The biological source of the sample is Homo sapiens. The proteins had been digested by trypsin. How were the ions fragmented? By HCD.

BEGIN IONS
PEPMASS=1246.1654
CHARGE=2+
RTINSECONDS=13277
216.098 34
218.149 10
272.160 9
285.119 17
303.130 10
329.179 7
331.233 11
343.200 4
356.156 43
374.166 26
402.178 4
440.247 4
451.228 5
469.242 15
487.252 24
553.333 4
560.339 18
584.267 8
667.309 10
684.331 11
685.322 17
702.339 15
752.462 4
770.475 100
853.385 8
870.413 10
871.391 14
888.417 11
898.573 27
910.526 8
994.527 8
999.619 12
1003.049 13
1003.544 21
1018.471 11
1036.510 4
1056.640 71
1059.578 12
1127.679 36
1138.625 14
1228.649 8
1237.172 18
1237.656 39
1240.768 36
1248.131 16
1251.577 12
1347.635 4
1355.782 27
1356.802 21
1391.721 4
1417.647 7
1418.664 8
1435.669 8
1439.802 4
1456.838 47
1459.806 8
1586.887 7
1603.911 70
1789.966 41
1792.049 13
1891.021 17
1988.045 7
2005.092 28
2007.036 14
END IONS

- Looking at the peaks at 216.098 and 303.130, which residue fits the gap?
  Spacing 87.032 -> serine (S), residue mass 87.032.

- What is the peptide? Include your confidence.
  SQSAINTWFTDLAGTKPLTQLAK (very high)

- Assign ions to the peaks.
  218.149 -> y2, 331.233 -> y3, 560.339 -> y5, 770.475 -> y7, 898.573 -> y8, 999.619 -> y9, 1056.640 -> y10, 1127.679 -> y11, 1240.768 -> y12, 1355.782 -> y13, 1456.838 -> y14, 1603.911 -> y15, 1789.966 -> y16, 1891.021 -> y17, 2005.092 -> y18, 1003.049 -> y18^2+, 1059.578 -> y19^2+, 1138.625 -> y21^2+, 216.098 -> b2, 303.130 -> b3, 374.166 -> b4, 487.252 -> b5, 702.339 -> b7, 888.417 -> b8, 1251.577 -> b11, 1435.669 -> b13, 752.462 -> y7-H2O, 1439.802 -> y14-NH3, 1586.887 -> y15-NH3, 1988.045 -> y18-NH3, 994.527 -> y18-NH3^2+, 285.119 -> b3-H2O, 356.156 -> b4-H2O, 469.242 -> b5-H2O, 584.267 -> b6-NH3, 684.331 -> b7-H2O, 685.322 -> b7-NH3, 870.413 -> b8-H2O, 871.391 -> b8-NH3, 1018.471 -> b9-NH3, 1347.635 -> b12-NH3, 1418.664 -> b13-NH3, 1237.172 -> precursor-H2O^2+, 1237.656 -> precursor-NH3^2+, 272.160 -> internal SAI, 329.179 -> internal INT, 402.178 -> internal NTW, 440.247 -> internal PLTQ, 553.333 -> internal PLTQL, 1003.544 -> y18^2+ M+1

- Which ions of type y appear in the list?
  y2, y3, y5, y7, y8, y9, y10, y11, y12, y13, y14, y15, y16, y17, y18, y19 and y21.

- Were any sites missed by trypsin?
  None.